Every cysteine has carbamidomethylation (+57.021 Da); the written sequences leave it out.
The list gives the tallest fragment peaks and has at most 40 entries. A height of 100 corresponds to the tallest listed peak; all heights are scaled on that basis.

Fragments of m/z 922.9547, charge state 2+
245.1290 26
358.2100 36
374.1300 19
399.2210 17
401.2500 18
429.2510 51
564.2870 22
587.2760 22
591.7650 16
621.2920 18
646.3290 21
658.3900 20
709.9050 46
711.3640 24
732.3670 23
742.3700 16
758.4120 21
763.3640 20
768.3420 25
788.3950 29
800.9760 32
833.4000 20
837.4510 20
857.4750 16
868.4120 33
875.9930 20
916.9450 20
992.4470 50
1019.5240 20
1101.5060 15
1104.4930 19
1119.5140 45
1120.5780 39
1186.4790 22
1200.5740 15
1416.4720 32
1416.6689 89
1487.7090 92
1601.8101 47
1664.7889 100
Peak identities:
b2 245.1290
b3 358.2100
b4 429.2510
b8-H2O 837.4510
y9-H2O 1101.5060
y9 1119.5140
y12 1416.6689
y13 1487.7090
Candidates, best first: {"LMLAPSLEMQNVDVER": 0.65}

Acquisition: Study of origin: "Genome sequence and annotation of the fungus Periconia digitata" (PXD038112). This sample is of Periconia digitata origin. Recorded for this sample: strain: Y3 (CNCM I-4278); material: mycelium. Proteolysis: trypsin. Note that the instrument was timsTOF Pro.